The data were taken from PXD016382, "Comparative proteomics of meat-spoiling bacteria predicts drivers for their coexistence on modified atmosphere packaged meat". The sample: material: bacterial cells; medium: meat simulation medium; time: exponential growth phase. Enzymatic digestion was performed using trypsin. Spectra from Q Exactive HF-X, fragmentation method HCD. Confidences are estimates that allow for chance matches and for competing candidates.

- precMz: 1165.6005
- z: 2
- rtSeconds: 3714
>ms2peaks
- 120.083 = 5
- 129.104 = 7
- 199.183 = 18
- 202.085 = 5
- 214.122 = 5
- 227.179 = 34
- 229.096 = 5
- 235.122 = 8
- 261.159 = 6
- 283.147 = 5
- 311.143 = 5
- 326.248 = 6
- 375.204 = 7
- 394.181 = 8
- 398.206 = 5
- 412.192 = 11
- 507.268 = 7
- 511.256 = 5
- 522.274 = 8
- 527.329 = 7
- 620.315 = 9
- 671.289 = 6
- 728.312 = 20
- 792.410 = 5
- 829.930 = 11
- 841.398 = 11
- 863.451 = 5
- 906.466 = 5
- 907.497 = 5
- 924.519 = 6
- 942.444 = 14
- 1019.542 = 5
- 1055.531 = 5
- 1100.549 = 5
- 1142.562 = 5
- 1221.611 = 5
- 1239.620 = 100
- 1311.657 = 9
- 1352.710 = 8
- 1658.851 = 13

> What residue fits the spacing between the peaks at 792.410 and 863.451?
The peaks are 71.041 apart, matching alanine (A) with residue mass 71.037.

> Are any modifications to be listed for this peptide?
No modification to report.

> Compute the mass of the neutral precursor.
It comes to 2329.186 Da, via (m/z − 1.00728) × 2.

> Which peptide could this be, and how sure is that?
FYTLFPHIGDYIAGNVFNNK (0.99)

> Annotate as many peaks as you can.
F immonium	120.083
y1-H2O	129.104
y2	261.159
a2	283.147
b2	311.143
y3	375.204
b3-H2O	394.181
b3	412.192
b4-H2O	507.268
y4	522.274
y7	792.410
y15 2+	829.930
y8	863.451
b7	906.466
b8	1019.542
y12	1311.657
y15	1658.851